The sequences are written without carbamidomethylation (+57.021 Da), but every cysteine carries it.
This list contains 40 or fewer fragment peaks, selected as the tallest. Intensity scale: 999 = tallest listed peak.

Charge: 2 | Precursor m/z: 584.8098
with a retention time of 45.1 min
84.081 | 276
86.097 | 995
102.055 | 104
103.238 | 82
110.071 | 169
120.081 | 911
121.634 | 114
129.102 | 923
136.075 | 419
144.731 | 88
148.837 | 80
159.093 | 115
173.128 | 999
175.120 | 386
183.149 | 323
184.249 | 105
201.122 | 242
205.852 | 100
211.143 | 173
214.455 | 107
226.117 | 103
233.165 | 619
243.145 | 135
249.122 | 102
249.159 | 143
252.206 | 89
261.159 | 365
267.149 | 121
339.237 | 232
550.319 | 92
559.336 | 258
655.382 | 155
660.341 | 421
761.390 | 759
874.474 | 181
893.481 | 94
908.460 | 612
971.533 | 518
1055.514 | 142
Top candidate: IFFTGSANVGR - near certain
PTMs: none | Calculated mass: 1167.6037 Da | Mass error: +1.2 ppm | Intensity explained: 46% | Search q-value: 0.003 | Neutral mass: 1167.605 Da | Order not shown by the fragments: G5-G10
Peak annotations: 86.10 immonium L/I, 120.08 immonium F, 761.39 y8, 233.17 a2, 908.46 y9, 660.34 y7, 175.12 y1, 261.16 b2, 1055.51 y10, 243.15 b2-18, 249.12 int. FT

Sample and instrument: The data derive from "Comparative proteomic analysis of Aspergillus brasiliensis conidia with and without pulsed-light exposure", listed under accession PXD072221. The analysed material came from Aspergillus brasiliensis CBS 101740. For digestion, trypsin was used. Run on Q Exactive HF.